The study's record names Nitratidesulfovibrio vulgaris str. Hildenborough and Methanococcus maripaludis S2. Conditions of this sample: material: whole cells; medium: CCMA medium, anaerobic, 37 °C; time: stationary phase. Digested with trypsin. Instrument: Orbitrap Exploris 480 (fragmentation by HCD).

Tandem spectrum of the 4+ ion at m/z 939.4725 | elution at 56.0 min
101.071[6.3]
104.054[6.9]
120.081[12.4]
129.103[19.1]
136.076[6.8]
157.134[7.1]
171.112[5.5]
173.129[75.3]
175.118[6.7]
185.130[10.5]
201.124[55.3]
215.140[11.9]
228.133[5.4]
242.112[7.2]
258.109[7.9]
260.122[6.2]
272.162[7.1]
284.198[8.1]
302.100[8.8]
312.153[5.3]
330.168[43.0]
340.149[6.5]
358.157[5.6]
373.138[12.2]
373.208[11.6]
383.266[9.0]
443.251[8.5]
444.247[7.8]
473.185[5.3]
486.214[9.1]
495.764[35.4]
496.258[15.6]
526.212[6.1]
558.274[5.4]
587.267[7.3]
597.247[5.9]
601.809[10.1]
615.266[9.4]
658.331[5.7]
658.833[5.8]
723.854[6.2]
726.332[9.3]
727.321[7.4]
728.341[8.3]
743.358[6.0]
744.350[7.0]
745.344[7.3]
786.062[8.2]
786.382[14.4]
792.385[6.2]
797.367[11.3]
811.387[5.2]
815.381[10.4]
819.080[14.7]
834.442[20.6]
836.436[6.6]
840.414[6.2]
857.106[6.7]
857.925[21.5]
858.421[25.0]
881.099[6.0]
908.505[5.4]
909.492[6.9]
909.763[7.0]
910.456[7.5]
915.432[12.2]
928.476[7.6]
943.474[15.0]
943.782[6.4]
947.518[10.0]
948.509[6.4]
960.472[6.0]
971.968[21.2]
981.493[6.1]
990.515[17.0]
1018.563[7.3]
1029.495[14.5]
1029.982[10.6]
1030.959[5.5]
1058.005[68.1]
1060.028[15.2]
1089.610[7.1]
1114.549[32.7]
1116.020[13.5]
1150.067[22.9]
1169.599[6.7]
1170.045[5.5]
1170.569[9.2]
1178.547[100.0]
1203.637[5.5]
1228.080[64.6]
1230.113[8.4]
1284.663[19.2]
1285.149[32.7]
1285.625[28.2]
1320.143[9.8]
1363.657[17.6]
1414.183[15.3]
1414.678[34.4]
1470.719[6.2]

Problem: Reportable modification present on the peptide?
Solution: No, none to report.

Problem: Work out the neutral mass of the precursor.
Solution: It is 3753.861 Da, since (m/z − 1.00728) × 4 gives that value.

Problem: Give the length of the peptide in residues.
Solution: Length: 36 residues.

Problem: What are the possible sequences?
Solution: TVELDDAALTSAIVGAIGDLDMHMLPDARGEASMLR, probability 0.99

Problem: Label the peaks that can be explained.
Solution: y1 (175.118), y9 (990.515), y9²⁺ (495.764), y11²⁺ (601.809), y12²⁺ (658.331), y13²⁺ (723.854), y14²⁺ (792.385), y15²⁺ (857.925), y16²⁺ (915.432), y17²⁺ (971.968), y19²⁺ (1058.005), y20²⁺ (1114.549), y20³⁺ (743.358), y21²⁺ (1150.067), y22²⁺ (1178.547), y23²⁺ (1228.080), y23³⁺ (819.080), y24²⁺ (1284.663), y25²⁺ (1320.143), y26²⁺ (1363.657), y27²⁺ (1414.183), y28²⁺ (1470.719), b2 (201.124), b3 (330.168), b4 (443.251), b5 (558.274), b7 (744.350), b8 (815.381), b9 (928.476), b10 (1029.495), y22-NH3²⁺ (1170.045), b3-H2O (312.153), b7-H2O (726.332), b8-H2O (797.367), b9-H2O (910.456), a2 (173.129), AL-CO internal (157.134), IG internal (171.112), AL internal (185.130), LT internal (215.140), VGA internal (228.133), TSA-H2O internal (242.112), DAA internal (258.109), TSA internal (260.122), SAI internal (272.162), AIV internal (284.198), DDA internal (302.100), DDAA internal (373.138), ALTS internal (373.208), ELDD internal (473.185), immonium M (104.054), y12²⁺ M+1 (658.833), y15²⁺ M+1 (858.421), y27²⁺ M+1 (1414.678)

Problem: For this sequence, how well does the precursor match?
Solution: Theory gives m/z 939.4667; the error is then +6.2 ppm.

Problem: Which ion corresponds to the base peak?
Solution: m/z 1178.547 is assigned as y22²⁺, that is, the last 22 residues (GAIGDLDMHMLPDARGEASMLR), charge 2+.